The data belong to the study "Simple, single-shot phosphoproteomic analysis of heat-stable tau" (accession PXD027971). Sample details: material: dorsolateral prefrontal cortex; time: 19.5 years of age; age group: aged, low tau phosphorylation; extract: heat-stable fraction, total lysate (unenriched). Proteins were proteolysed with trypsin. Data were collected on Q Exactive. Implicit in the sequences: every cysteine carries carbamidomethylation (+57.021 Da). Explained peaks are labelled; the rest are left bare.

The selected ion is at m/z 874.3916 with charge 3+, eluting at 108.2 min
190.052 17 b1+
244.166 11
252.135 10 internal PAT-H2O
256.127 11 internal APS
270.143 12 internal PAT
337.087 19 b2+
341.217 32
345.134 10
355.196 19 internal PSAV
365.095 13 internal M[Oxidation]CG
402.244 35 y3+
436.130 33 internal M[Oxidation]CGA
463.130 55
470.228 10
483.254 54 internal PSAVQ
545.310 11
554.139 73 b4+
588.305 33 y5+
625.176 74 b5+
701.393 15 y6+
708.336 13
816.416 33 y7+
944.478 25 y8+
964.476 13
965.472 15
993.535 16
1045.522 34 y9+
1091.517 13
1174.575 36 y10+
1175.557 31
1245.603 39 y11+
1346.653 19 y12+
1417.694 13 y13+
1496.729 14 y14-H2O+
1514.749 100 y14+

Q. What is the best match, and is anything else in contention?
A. [Acetyl]-M[Oxidation]M[Oxidation]CGAPSAVQPATAETQDIADQVR
Assignment confidence: 99%

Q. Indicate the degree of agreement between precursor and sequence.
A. The deviation from the calculated m/z of 874.3929 is -1.4 ppm.

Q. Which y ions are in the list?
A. y3, y5, y6, y7, y8, y9, y10, y11, y12, y13 and y14.

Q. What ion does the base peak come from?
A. The ion observed at m/z 1514.749 is y14+. It represents the last 14 residues (PATAETQDIADQVR), charge 1+.

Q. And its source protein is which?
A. Cystatin-B (CSTB, H9EXJ7, Macaca mulatta), residues 1 to 24.